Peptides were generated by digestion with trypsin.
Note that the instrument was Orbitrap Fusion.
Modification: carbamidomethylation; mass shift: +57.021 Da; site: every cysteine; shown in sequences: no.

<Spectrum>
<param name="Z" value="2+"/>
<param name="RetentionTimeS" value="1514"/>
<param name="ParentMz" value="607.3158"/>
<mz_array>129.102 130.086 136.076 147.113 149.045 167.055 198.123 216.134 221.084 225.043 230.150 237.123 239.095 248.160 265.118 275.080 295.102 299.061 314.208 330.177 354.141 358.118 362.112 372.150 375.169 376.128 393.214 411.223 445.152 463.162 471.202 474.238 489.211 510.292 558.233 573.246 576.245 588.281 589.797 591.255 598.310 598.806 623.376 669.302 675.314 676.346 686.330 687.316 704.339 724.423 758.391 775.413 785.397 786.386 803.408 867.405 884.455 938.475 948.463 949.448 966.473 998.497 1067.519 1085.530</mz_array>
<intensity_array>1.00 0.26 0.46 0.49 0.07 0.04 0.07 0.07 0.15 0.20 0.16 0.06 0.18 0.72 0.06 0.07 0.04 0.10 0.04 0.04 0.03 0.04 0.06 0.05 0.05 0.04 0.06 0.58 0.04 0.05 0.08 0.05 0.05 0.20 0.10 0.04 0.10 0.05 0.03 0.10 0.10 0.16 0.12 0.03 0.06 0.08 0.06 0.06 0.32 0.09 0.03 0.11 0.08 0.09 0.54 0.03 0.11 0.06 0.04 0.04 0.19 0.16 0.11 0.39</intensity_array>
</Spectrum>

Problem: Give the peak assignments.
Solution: 147.113 y1+, 248.160 y2+, 411.223 y3+, 510.292 y4+, 623.376 y5+, 724.423 y6+, 884.455 y7+, 998.497 y8+, 1085.530 y9+, 216.134 b2+, 330.177 b3+, 591.255 b5+, 704.339 b6+, 803.408 b7+, 966.473 b8+, 1067.519 b9+, 129.102 y1-H2O+, 130.086 y1-NH3+, 230.150 y2-H2O+, 393.214 y3-H2O+, 198.123 b2-H2O+, 573.246 b5-H2O+, 686.330 b6-H2O+, 687.316 b6-NH3+, 785.397 b7-H2O+, 786.386 b7-NH3+, 948.463 b8-H2O+, 949.448 b8-NH3+, 676.346 a6+, 775.413 a7+, 938.475 a8+, 598.310 precursor-H2O++, 598.806 precursor-NH3++, 237.123 int. YT-CO, 265.118 int. YT, 275.080 int. NC, 314.208 int. TLV, 358.118 int. NCT-H2O, 362.112 int. SNC, 375.169 int. CTL, 376.128 int. NCT, 463.162 int. SNCT, 474.238 int. CTLV, 489.211 int. NCTL, 136.076 imm(Y)

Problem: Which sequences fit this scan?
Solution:
1) KSNCTLVYTK - very high

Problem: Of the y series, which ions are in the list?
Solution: y1, y2, y3, y4, y5, y6, y7, y8 and y9.

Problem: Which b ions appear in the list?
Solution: b2, b3, b5, b6, b7, b8 and b9.